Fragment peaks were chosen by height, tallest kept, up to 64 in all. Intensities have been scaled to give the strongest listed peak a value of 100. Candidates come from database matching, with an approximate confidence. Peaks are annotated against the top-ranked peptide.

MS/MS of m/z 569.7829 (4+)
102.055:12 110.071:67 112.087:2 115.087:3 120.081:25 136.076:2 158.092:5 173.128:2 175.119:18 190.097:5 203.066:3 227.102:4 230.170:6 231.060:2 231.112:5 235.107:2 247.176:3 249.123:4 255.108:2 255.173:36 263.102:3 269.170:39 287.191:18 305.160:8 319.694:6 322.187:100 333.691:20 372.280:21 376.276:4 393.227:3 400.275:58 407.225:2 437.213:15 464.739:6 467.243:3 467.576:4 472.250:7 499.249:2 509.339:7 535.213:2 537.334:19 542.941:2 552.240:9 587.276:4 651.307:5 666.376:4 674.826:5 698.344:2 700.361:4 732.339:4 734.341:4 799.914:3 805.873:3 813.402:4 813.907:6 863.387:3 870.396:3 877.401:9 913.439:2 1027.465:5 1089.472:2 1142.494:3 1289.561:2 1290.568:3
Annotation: 175.119 y1 +R | 322.187 y2 +F | 437.213 y3 +D | 552.240 y4 +N[Deamidated] | 651.307 y5 +V | 877.401 y7 +PE | 674.826 y11^2+ | 732.339 y12^2+ +D | 805.873 y13^2+ +F | 870.396 y14^2+ +E | 287.191 b1 +[TMT6plex]-G | 400.275 b2 +L | 537.334 b3 +H | 269.170 b3^2+ | 666.376 b4 +E | 333.691 b4^2+ | 407.225 b5^2+ +F | 464.739 b6^2+ +D | 700.361 b10^2+ | 467.243 b10^3+ | 813.402 b12^2+ +PE | 158.092 y1-NH3 | 305.160 y2-NH3 | 535.213 y4-NH3 | 499.249 b7-H2O^2+ | 372.280 a2 | 509.339 a3 | 203.066 int DS | 227.102 int PE | 231.060 int N[Deamidated]D | 235.107 int FD-CO | 263.102 int FD | 472.250 int DSLR | 102.055 immonium E | 110.071 immonium H | 112.087 immonium R-NH3 | 120.081 immonium F | 230.170 tag ion | 467.576 b10^3+ isotope | 813.907 b12^2+ isotope
Top hit: [TMT6plex]-GLHEFDSLRDPEVN[Deamidated]DFR - 99%
Modified residues: a TMT 6/10/11-plex tag on the N-terminus and deamidation on N14 | Molecular formula: C97[13C]4H151N26[15N]O33 | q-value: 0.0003 | Precursor neutral mass: 2275.102 Da

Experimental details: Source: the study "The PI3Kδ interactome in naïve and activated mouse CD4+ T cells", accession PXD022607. The biological source of the sample is Mus musculus. Experimental condition: material: CD4+ T cell blasts; extract: streptavidin affinity purification; mixed: p110δ-AviTag vs control pull-down, unstimulated vs TCR-stimulated. The protease used was trypsin. How were the spectra acquired? On Q Exactive Plus, using HCD.